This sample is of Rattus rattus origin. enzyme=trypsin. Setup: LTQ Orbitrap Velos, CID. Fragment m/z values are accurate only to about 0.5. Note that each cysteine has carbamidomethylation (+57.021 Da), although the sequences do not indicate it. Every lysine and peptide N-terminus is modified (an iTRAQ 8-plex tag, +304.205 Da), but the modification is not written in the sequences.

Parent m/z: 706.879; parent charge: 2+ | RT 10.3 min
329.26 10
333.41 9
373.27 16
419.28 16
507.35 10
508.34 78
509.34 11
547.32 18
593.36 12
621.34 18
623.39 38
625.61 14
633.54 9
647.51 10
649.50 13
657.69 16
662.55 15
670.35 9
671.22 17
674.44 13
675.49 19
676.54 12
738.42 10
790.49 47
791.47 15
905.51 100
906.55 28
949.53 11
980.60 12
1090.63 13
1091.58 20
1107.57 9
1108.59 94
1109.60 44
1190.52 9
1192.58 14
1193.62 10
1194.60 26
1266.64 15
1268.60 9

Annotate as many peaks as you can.
508.34 [y2 +GK] | 623.39 [y3 +D] | 738.42 [y4 +D] | 419.28 [b1 +N] | 547.32 [b2 +Q] | 675.49 [b3 +Q] | 790.49 [b4 +D] | 905.51 [b5 +D] | 647.51 [a3] | 509.34 [y2 iso1] | 791.47 [b4 iso1] | 906.55 [b5 iso1]

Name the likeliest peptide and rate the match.
1) NQQDDGK (prob. 0.98)

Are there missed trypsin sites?
None present.

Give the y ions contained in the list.
y2, y3 and y4.

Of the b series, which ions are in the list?
b1, b2, b3, b4 and b5.

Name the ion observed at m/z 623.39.
The signal at m/z 623.39 corresponds to y3, namely the last 3 residues (DGK), charge 1+.